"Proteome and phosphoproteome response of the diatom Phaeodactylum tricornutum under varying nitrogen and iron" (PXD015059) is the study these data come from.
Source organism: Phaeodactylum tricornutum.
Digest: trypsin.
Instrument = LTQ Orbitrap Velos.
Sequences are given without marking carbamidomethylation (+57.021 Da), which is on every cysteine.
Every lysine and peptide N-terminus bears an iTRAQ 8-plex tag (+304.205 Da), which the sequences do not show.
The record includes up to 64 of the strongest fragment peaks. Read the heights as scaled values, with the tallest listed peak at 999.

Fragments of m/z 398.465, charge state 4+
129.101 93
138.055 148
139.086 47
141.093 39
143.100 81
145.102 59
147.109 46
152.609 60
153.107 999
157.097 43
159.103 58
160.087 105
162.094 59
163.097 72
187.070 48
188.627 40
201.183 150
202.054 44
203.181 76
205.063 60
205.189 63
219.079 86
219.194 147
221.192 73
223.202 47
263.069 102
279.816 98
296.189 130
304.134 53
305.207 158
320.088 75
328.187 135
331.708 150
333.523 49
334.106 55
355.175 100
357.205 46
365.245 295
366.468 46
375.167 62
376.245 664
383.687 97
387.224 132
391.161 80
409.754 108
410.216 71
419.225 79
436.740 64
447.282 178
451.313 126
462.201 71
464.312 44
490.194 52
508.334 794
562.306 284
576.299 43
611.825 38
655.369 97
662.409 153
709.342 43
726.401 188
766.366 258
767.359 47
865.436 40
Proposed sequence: AADM(ox)GVAM(ox)GK (99%)
Calculated monoisotopic mass: 1589.8367 Da
Explained intensity: 43%
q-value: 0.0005
Protein match: Cation-transporting P-type ATPase N-terminal domain-containing protein (PHATRDRAFT_23629, B7GCD8)
Residues: 689-698
Stretches of unproven order: none
Peak annotations: 508.33: y2, 376.25: b1, 562.31: b3, 766.37: b5, 726.40: y4, 447.28: b2, 305.21: cleaved tag, 662.41: y4-CH4SO, 328.19: y3(2+), 296.19: y3-CH4SO(2+), 451.31: y1, 655.37: y3, 320.09: internal DM(ox)G, 375.17: internal M(ox)GVA, 334.11: internal ADM(ox), 709.34: b4, 865.44: b6